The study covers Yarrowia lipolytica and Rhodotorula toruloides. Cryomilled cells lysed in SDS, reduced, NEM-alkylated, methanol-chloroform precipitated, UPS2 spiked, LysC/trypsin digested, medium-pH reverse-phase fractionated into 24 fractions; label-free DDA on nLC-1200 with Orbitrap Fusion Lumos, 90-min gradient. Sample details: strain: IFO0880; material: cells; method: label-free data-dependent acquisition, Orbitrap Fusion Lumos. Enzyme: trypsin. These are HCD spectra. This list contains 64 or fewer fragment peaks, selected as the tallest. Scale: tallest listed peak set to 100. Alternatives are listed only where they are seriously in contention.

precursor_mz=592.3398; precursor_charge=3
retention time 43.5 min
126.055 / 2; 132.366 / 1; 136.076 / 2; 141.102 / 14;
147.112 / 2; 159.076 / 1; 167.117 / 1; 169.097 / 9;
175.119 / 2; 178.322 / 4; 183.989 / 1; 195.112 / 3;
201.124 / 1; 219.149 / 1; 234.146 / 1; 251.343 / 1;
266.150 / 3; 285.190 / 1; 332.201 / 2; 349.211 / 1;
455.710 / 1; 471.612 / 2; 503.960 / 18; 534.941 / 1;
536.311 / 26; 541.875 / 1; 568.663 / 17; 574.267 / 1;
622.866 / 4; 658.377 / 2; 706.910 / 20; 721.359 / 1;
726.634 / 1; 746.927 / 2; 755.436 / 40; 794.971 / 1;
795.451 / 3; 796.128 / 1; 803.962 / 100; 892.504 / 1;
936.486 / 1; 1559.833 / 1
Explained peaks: a2 = 141.102 | internal-PP-28 = 167.117 | b2 = 169.097 | y1 = 175.119 | internal-PP = 195.112 | b3 = 266.150 | y16^3 = 503.960 | y17^3 = 536.311 | y18^3 = 568.663 | y13^2 = 622.866 | y14^2 = 658.377 | y15^2 = 706.910 | y16-17^2 = 746.927 | y16^2 = 755.436 | y9 = 795.451 | y17^2 = 803.962 | y10 = 892.504
Candidate: APPPPAPVRPGAPPAIGGR [very likely]
PTMs: none | Chemical formula: C81H131N25O20 | Calculated monoisotopic mass: 1774.0002 Da | Error: -1.5 ppm | Cleavages seen: 9 of 18 | Order not shown by the fragments: P7-R9, G11-G18